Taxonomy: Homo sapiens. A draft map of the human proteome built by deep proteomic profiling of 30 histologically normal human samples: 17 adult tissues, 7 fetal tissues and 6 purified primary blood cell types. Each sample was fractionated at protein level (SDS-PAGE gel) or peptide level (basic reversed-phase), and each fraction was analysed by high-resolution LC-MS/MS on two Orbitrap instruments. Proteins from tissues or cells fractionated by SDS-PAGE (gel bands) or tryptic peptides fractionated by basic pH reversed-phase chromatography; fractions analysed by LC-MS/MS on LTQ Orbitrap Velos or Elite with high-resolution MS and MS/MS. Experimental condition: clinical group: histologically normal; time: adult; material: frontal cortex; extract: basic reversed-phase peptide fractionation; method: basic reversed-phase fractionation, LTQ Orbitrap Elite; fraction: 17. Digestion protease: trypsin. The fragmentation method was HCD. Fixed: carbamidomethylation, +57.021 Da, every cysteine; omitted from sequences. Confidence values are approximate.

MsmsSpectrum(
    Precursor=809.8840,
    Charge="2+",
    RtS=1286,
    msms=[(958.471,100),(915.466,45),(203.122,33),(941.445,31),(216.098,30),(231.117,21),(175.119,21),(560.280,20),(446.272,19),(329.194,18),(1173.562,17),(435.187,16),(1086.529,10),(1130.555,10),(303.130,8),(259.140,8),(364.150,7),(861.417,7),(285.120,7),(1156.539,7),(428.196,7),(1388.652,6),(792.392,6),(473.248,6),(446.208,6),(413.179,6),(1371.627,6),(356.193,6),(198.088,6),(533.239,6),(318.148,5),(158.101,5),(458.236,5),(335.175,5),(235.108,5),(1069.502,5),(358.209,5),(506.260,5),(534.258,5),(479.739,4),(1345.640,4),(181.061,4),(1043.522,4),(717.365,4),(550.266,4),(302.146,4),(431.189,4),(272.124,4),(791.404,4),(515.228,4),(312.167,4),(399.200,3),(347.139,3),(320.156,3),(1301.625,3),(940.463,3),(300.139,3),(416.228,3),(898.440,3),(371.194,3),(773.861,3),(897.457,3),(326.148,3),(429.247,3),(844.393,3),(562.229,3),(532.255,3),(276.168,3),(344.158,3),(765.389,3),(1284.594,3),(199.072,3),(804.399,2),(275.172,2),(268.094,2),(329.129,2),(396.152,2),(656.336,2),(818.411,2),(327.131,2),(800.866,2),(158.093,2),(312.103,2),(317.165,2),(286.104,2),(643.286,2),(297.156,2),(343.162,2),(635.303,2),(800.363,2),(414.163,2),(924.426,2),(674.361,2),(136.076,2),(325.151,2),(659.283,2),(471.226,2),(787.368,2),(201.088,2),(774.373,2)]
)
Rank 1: MVSQSQPGSR[Deamidated]SGSPGR
ID confidence: 99%
Competing matches: none found
Modified residues: citrullination on R10 | Formula: C63H107N23O25S | Intensity explained: 63% | Bond coverage: 13 of 15 | Species: Homo sapiens | Neutral mass: 1617.753 Da | Order not shown by the fragments: M1-V2, P14-G15
Interpreted peaks: 158.093 is y1-NH3 | 175.119 is y1 | 198.088 is int. SQ-H2O | 203.122 is a2 | 216.098 is int. SQ | 231.117 is b2 | 285.120 is int. SQS-H2O | 300.139 is b3-H2O | 302.146 is int. GSR[Deamidated] | 303.130 is int. SQS | 312.167 is y3-NH3 | 318.148 is b3 | 326.148 is int. QSQ-H2O | 329.194 is y3 | 344.158 is int. QSQ | 399.200 is y4-NH3 | 416.228 is y4 | 428.196 is b4-H2O | 431.189 is int. SQSQ | 446.208 is b4 | 471.226 is y10-NH3²⁺ | 473.248 is y5 | 479.739 is y10²⁺ | 515.228 is b5-H2O | 533.239 is b5 | 560.280 is y6 | 643.286 is b6-H2O | 717.365 is y7 | 787.368 is y8-NH3 | 804.399 is y8 | 844.393 is y9-NH3 | 861.417 is y9 | 940.463 is y10-H2O | 941.445 is y10-NH3 | 958.471 is y10 | 1069.502 is y11-NH3 | 1086.529 is y11 | 1156.539 is y12-NH3 | 1173.562 is y12 | 1284.594 is y13-NH3 | 1301.625 is y13 | 1371.627 is y14-NH3 | 1388.652 is y14